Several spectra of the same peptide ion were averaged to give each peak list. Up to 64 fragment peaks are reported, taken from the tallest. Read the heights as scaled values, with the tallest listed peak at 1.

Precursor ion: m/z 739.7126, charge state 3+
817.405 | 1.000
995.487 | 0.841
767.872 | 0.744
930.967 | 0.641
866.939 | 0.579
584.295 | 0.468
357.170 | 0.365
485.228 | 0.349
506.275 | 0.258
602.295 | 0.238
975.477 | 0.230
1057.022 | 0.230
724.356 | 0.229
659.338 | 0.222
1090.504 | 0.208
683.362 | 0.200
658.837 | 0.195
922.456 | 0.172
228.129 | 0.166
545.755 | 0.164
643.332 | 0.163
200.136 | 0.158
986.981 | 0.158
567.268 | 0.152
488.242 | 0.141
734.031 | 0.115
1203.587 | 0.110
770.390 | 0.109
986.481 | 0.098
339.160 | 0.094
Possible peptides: {"NLEQVVSMILN[Deamidated]GFQHPHPR": "99%"}
Molecular formula: C98H153N29O28S
Matched intensity: 97%
Order taken from the database: N1-L2, G12-Q14, P16-R19
Assignments:
200.136	a2
228.129	b2
339.160	b3-H2O
357.170	b3
485.228	b4
488.242	y8^2
506.275	y4
545.755	y9^2
567.268	b5-NH3
584.295	b5
602.295	y10^2
643.332	y5
658.837	y11^2
659.338	y11^2 13C
683.362	b6
724.356	y12^2
734.031	p-NH3^3
767.872	y13^2
770.390	b7
817.405	y14^2
866.939	y15^2
922.456	y16-NH3^2
930.967	y16^2
975.477	y8
986.481	y17-H2O^2
986.981	y17-NH3^2
995.487	y17^2
1090.504	y9
1203.587	y10

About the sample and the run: Sample from Zea mays. Dissociation method: CID.